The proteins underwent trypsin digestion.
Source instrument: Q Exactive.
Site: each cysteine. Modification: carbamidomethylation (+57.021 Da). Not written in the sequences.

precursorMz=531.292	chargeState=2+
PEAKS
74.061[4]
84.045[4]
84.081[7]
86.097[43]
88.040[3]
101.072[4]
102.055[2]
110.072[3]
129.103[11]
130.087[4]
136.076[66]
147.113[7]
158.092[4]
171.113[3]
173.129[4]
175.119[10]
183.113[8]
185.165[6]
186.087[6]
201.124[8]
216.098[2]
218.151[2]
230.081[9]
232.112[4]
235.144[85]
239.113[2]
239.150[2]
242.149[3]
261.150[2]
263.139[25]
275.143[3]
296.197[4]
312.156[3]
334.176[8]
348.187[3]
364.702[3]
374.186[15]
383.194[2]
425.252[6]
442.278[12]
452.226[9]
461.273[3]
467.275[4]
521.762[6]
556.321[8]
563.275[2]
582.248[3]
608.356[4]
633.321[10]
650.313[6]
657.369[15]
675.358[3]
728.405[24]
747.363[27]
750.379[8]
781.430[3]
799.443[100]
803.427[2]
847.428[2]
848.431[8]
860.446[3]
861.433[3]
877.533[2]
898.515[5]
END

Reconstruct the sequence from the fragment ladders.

Precursor (2+) at m/z 531.292: neutral mass 1060.569 Da.

Starting from water plus a proton (19.018), the y series reads from the C-terminus:
y1 175.119: +156.101 = R
y 442.278: +267.159 = an unresolved gap
y 556.321: +114.043 = N
y 657.369: +101.048 = T
y 728.405: +71.036 = A
y 799.443: +71.038 = A
y 898.515: +99.072 = V
How far from the last y ion to MH+? 163.06 = Y

b ladder as read from the N-terminus, with a proton (1.007) as the base:
b2 263.139: +262.132 = perhaps V + Y (order unknown)
b3 334.176: +71.037 = A

Reading, N- to C-terminus: YVAATN<gap 267.159>R (unresolved stretches are given as masses).

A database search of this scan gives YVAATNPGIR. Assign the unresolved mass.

267.159 = PGI (calculated 267.158)
The whole peptide comes to 1060.567 Da, against 1060.569 measured.

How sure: 99%
What each peak is:
| m/z | ion |
|---|---|
| 74.061 | Imm-T |
| 86.097 | Imm-L/I |
| 136.076 | Imm-Y |
| 158.092 | y(1)-NH3 |
| 171.113 | int VA |
| 175.119 | y(1) |
| 216.098 | int TN |
| 235.144 | a(2) |
| 242.149 | int VAA |
| 263.139 | b(2) |
| 334.176 | b(3) |
| 425.252 | y(4)-NH3 |
| 442.278 | y(4) |
| 556.321 | y(5) |
| 657.369 | y(6) |
| 728.405 | y(7) |
| 781.430 | y(8)-H2O |
| 799.443 | y(8) |
| 898.515 | y(9) |